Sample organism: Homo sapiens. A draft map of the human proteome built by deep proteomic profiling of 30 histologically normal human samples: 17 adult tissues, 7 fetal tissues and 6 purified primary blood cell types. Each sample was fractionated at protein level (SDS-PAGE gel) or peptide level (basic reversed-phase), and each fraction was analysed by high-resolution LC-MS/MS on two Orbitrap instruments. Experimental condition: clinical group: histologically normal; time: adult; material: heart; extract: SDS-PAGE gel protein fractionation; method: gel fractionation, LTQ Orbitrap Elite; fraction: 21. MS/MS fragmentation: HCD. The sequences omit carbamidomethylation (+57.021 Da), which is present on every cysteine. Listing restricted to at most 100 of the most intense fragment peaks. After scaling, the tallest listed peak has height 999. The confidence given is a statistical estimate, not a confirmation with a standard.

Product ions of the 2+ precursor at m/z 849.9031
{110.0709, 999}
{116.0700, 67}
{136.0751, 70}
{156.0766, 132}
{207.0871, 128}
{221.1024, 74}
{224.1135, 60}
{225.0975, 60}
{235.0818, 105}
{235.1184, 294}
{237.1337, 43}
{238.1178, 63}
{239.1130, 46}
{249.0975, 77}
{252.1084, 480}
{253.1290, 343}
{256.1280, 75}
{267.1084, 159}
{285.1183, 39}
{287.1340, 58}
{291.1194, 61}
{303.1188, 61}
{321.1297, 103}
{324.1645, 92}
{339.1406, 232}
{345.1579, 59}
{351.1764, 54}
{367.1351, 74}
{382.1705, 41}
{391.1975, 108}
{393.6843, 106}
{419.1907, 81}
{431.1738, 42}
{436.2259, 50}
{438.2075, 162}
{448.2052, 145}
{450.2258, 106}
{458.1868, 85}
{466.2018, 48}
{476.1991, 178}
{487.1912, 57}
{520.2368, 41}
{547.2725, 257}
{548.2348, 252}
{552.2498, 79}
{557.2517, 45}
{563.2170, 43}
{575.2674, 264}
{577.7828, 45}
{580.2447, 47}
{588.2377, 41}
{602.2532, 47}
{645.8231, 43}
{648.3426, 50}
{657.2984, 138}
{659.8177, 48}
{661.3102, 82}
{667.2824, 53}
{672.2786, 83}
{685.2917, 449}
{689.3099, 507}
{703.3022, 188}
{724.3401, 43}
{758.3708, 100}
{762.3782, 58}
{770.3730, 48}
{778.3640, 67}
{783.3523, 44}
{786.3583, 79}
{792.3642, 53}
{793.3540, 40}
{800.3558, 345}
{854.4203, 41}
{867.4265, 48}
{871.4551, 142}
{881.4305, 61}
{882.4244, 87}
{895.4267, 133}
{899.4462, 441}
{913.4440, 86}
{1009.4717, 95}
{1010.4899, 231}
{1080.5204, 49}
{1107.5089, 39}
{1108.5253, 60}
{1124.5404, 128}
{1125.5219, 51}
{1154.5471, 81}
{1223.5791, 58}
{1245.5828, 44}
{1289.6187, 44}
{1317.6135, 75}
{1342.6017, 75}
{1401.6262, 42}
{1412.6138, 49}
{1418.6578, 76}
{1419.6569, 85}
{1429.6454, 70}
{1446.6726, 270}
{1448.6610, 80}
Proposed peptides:
* HNSHVNPLPTGYEHP (0.99)
Monoisotopic mass: 1697.7910 Da; Mass error: +0.4 ppm; Organism: Homo sapiens; Neutral mass: 1697.792 Da; Order not shown by the fragments: H1-N2
Peak annotations:
immonium H	110.0709
b6	689.3099
b2	252.1084
y6-H2O	685.2917
b8	899.4462
y7	800.3558
y2	253.1290
y2-H2O	235.1184
b13	1446.6726
b5	575.2674
a5	547.2725
internal-PTGYE	548.2348
b3	339.1406
y9	1010.4899
y6	703.3022
b4	476.1991
internal-NSHV	438.2075
internal-EH	267.1084
a4	448.2052
a8	871.4551
y8-H2O	895.4267
internal-SH-H2O	207.0871
y10	1124.5404
b8(2+)	450.2258
b7(2+)	393.6843
b2-NH3	235.0818
b3-H2O	321.1297
a7	758.3708
internal-SHV	324.1645
b8-NH3	882.4244
y8	913.4440
b4-H2O	458.1868
b6-NH3	672.2786
a6	661.3102
internal-PTGY	419.1907
b7	786.3583
internal-EH-H2O	249.0975
internal-PTG	256.1280
b13-NH3	1429.6454
immonium Y	136.0751
y1	116.0700
internal-PTG-H2O	238.1178
b8-H2O	881.4305
internal-SH	225.0975
a2	224.1135
internal-GYEH	487.1912
internal-HVN	351.1764
b14(2+)	792.3642
b10-NH3	1080.5204
y5	602.2532
internal-EH-CO	239.1130
b5-H2O	557.2517
b11(2+)	577.7828
internal-HV	237.1337
y3	382.1705
y10-NH3	1107.5089